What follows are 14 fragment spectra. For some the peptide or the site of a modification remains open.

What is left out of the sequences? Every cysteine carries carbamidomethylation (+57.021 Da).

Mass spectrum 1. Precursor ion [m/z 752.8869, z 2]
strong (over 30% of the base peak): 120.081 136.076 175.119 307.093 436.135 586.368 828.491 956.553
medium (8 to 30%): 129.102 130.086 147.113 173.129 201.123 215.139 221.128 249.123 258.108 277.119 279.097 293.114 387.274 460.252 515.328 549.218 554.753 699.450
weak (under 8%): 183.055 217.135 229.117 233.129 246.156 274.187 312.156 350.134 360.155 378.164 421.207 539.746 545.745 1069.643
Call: [+27.9949]-DYELQELAQIVR - 85%
Bond coverage: 10 of 11 | Neutral mass: 1503.759 Da
Interpreted peaks: {"175.119": "y1", "274.187": "y2", "387.274": "y3", "515.328": "y4", "586.368": "y5", "699.450": "y6", "828.491": "y7", "956.553": "y8", "1069.643": "y9", "307.093": "b2", "436.135": "b3", "549.218": "b4", "279.097": "a2", "258.108": "int QE", "293.114": "int YE", "136.076": "imm. Y"}

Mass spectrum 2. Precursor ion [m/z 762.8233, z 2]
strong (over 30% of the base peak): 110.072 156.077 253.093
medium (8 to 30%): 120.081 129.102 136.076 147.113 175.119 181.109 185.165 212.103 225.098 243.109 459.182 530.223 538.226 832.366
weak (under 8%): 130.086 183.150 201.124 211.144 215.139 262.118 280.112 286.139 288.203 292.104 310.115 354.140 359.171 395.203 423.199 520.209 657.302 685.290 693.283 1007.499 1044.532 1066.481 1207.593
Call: HDGLDFFYASESH - 99%
Bond coverage: 10 of 12 | Neutral mass: 1523.632 Da
Interpreted peaks: {"156.077": "y1", "243.109": "y2", "459.182": "y4", "530.223": "y5", "693.283": "y6", "253.093": "b2", "310.115": "b3", "423.199": "b4", "538.226": "b5", "685.290": "b6", "832.366": "b7", "354.140": "y3-H2O", "292.104": "b3-H2O", "225.098": "a2", "395.203": "a4", "657.302": "a6", "286.139": "int DGL", "110.072": "imm. H", "120.081": "imm. F", "136.076": "imm. Y"}

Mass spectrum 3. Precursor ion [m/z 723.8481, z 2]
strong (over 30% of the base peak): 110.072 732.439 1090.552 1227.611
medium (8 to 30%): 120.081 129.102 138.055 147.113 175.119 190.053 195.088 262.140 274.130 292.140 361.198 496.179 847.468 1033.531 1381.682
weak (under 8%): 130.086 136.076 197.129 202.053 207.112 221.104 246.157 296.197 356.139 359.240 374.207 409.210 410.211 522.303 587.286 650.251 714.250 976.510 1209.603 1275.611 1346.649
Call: AM[+15.9949]HGGEDPLYIAR isolated at M+1 - 99%
Bond coverage: 10 of 12 | Neutral mass: 1445.682 Da (M+1 peak)
Interpreted peaks: {"175.119": "y1", "246.157": "y2", "359.240": "y3", "522.303": "y4", "732.439": "y6", "847.468": "y7", "976.510": "y8", "1033.531": "y9", "1090.552": "y10", "1227.611": "y11", "356.139": "b3", "714.250": "b7", "1209.603": "y11-H2O", "292.140": "b3-CH4SO", "650.251": "b7-CH4SO", "195.088": "int HG", "374.207": "int PLY", "110.072": "imm. H", "136.076": "imm. Y"}

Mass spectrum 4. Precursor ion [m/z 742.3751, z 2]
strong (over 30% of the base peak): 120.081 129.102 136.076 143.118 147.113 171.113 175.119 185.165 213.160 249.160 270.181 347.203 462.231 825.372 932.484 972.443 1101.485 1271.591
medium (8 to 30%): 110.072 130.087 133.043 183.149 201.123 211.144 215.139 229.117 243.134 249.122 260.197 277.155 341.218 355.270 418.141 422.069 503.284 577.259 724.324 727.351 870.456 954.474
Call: VLGIEFTFN[+0.9840]DTAR - 99%
Bond coverage: 10 of 12 | Neutral mass: 1482.736 Da
Interpreted peaks: {"175.119": "y1", "347.203": "y3", "462.231": "y4", "577.259": "y5", "724.324": "y6", "825.372": "y7", "972.443": "y8", "1101.485": "y9", "1271.591": "y11", "213.160": "b2", "270.181": "b3", "185.165": "a2", "143.118": "int LG-CO", "171.113": "int LG", "215.139": "int IE-CO", "243.134": "int IE", "249.122": "int FT", "120.081": "imm. F"}

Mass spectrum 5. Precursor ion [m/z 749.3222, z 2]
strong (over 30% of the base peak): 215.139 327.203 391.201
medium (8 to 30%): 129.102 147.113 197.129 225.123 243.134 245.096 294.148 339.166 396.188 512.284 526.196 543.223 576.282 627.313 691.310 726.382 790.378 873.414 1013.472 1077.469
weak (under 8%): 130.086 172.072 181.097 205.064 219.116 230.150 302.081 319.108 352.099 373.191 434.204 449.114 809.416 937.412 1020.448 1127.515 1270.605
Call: ELNGMM[+31.9898]VDGQPM[+15.9949]K - 55%; alternatively ELNGM[+31.9898]MVDGQPM[+15.9949]K - 30%
Same sequence; the site is what is uncertain.
Neutral mass: 1496.630 Da
Interpreted peaks, taking the likeliest candidate: {"147.113": "y1", "294.148": "y2", "391.201": "y3", "576.282": "y5", "691.310": "y6", "790.378": "y7", "243.134": "b2", "129.102": "y1-H2O", "130.086": "y1-NH3", "230.150": "y2-CH4SO", "327.203": "y3-CH4SO", "373.191": "y3-H2O", "512.284": "y5-CH4SO", "627.313": "y6-CH4SO", "726.382": "y7-CH4SO", "1020.448": "y9-CH4SO", "1077.469": "y10-CH4SO", "225.123": "b2-H2O", "339.166": "b3-H2O", "396.188": "b4-H2O", "215.139": "a2", "172.072": "int NG", "245.096": "int PM[+15.9949]", "352.099": "int GMM[+31.9898]"}

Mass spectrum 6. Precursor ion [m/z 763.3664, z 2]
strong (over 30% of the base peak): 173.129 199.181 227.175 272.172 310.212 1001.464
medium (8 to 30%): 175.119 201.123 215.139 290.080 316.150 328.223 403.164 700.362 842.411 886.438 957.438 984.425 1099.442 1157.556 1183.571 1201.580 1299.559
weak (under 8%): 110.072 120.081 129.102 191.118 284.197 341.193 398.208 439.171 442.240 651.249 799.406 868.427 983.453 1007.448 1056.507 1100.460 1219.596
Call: IITVDSTQQTS[+79.9663]PR - 99%
Bond coverage: 6 of 12 | Neutral mass: 1524.718 Da
Interpreted peaks: {"175.119": "y1", "272.172": "y2", "439.171": "y3", "1099.442": "y9", "1299.559": "y11", "227.175": "b2", "328.223": "b3", "341.193": "y3-H3PO4", "442.240": "y4-H3PO4", "651.249": "y5-NH3", "799.406": "y7-H3PO4", "886.438": "y8-H3PO4", "1001.464": "y9-H3PO4", "1201.580": "y11-H3PO4", "310.212": "b3-H2O", "199.181": "a2", "173.129": "int TV-CO", "201.123": "int TV", "215.139": "int IT", "316.150": "int TVD"}

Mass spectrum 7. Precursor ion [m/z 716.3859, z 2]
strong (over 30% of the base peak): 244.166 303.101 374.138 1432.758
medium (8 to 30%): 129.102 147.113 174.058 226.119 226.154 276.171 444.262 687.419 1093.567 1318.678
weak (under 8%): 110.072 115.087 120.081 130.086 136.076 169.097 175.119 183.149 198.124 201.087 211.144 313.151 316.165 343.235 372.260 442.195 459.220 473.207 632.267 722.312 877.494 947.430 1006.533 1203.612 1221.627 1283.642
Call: IPQSEW[+3.9949]PAFKPK - 90%
Bond coverage: 9 of 11 | Neutral mass: 1430.757 Da
Interpreted peaks: {"147.113": "y1", "244.166": "y2", "372.260": "y3", "687.419": "y6", "877.494": "y7", "1006.533": "y8", "1093.567": "y9", "1221.627": "y10", "1318.678": "y11", "211.144": "b2", "129.102": "y1-H2O", "130.086": "y1-NH3", "226.154": "y2-H2O", "1203.612": "y10-H2O", "183.149": "a2", "313.151": "int PQS", "316.165": "int PAF", "442.195": "int PQSE", "444.262": "int PAFK", "632.267": "int PQSEW[+3.9949]", "120.081": "imm. F"}

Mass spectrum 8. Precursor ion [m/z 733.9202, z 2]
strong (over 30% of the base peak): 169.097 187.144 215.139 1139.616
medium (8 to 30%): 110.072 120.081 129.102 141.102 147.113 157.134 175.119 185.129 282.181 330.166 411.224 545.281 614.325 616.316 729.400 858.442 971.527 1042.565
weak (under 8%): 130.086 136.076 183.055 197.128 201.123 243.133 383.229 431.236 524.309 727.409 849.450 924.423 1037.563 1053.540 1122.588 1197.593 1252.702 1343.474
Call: TIIPALELANQQR - 99%
Bond coverage: 10 of 12 | Neutral mass: 1465.826 Da
Interpreted peaks: {"175.119": "y1", "431.236": "y3", "545.281": "y4", "616.316": "y5", "729.400": "y6", "858.442": "y7", "971.527": "y8", "1042.565": "y9", "1139.616": "y10", "1252.702": "y11", "215.139": "b2", "1122.588": "y10-NH3", "197.128": "b2-H2O", "187.144": "a2", "141.102": "int PA-CO", "157.134": "int AL-CO", "169.097": "int PA", "185.129": "int AL", "243.133": "int LE", "282.181": "int IPA", "411.224": "int PALE", "524.309": "int PALEL"}

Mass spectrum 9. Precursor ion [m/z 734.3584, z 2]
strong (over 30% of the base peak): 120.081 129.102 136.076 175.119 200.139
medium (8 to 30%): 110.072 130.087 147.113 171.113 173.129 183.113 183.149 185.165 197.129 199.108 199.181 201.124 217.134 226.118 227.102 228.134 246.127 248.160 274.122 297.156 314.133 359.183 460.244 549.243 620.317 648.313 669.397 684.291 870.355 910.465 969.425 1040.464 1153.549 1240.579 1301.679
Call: NLSLAVADCFW[+15.9949]R - 75%
Neutral mass: 1466.702 Da
Interpreted peaks: {"175.119": "y1", "684.291": "y4", "870.355": "y6", "969.425": "y7", "1040.464": "y8", "1153.549": "y9", "1240.579": "y10", "228.134": "b2", "669.397": "b7", "359.183": "y2-H2O", "297.156": "b3-H2O", "200.139": "a2", "120.081": "imm. F"}

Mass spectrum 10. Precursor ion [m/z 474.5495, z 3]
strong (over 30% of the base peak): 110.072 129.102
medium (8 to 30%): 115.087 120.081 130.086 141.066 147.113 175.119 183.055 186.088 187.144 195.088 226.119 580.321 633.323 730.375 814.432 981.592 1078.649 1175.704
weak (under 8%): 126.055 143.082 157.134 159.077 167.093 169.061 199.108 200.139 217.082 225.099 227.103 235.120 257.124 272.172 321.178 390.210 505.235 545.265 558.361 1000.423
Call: GHNLPCTHN[+0.9840]GTGR - 65%
Neutral mass: 1420.627 Da
Interpreted peaks: {"175.119": "y1", "390.210": "y4", "505.235": "y5", "1000.423": "y9", "195.088": "b2", "167.093": "a2", "110.072": "imm. H"}

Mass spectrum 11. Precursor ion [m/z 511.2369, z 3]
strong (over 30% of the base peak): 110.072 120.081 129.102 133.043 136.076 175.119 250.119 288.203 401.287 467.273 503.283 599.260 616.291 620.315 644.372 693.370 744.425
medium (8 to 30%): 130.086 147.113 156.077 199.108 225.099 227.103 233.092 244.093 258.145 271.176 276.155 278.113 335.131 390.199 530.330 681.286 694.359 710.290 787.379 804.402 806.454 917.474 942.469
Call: TN[+0.9840]HCLTCNEIIR - 90%
Bond coverage: 6 of 11 | Neutral mass: 1530.689 Da
Interpreted peaks: {"175.119": "y1", "288.203": "y2", "401.287": "y3", "530.330": "y4", "644.372": "y5", "804.402": "y6", "271.176": "y2-NH3", "787.379": "y6-NH3", "710.290": "b6-H2O", "110.072": "imm. H", "133.043": "imm. C(cam)"}

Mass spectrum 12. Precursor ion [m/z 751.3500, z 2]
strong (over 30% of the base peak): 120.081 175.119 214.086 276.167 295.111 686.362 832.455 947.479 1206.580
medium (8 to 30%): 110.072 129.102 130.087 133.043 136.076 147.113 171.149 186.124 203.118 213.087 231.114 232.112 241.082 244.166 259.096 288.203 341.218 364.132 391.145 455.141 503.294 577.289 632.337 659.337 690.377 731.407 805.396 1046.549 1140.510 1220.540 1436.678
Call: FM[+15.9949]CVDTVEQSIR isolated at M+1 - 99%
Bond coverage: 9 of 11 | Neutral mass: 1500.685 Da (M+1 peak)
Interpreted peaks: {"175.119": "y1", "288.203": "y2", "503.294": "y4", "632.337": "y5", "731.407": "y6", "832.455": "y7", "947.479": "y8", "1046.549": "y9", "1206.580": "y10", "295.111": "b2", "455.141": "b3", "231.114": "b2-CH4SO", "391.145": "b3-CH4SO", "120.081": "imm. F", "133.043": "imm. C(cam)"}

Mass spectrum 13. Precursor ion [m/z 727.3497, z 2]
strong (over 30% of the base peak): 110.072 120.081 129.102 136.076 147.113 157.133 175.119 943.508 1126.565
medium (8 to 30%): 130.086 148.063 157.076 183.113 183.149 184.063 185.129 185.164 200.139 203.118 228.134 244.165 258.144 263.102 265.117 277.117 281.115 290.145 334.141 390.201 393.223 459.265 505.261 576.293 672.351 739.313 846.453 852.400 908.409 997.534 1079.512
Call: AIFDVANW[+31.9898]GDVSK - 40%
Neutral mass: 1452.685 Da
Interpreted peaks: {"147.113": "y1", "505.261": "y5", "908.409": "y8", "185.129": "b2", "129.102": "y1-H2O", "130.086": "y1-NH3", "157.133": "a2", "120.081": "imm. F"}

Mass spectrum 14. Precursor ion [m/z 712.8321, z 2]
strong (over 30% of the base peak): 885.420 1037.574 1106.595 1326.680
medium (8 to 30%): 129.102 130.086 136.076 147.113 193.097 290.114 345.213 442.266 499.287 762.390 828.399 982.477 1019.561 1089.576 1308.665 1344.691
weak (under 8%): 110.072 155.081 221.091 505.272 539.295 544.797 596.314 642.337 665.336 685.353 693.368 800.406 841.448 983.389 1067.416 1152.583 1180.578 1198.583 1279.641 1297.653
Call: GYS[+79.9663]PVRGEGPPTK - 99%
Bond coverage: 8 of 12 | Neutral mass: 1423.650 Da
Interpreted peaks: {"147.113": "y1", "345.213": "y3", "442.266": "y4", "499.287": "y5", "685.353": "y7", "841.448": "y8", "1037.574": "y10", "221.091": "b2", "983.389": "b9", "129.102": "y1-H2O", "130.086": "y1-NH3", "1019.561": "y10-H2O", "1106.595": "y11-H3PO4", "290.114": "b3-H3PO4", "642.337": "b6-H3PO4", "828.399": "b8-H3PO4", "885.420": "b9-H3PO4", "982.477": "b10-H3PO4", "1180.578": "b12-H3PO4", "193.097": "a2", "155.081": "int GP", "539.295": "int PVRGE", "596.314": "int PVRGEG", "136.076": "imm. Y"}

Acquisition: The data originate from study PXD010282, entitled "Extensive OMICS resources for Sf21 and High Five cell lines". The study covers Spodoptera frugiperda and Trichoplusia ni. Cleaved with trypsin. The software merged each recognised isotope cluster into one peak at charge 1.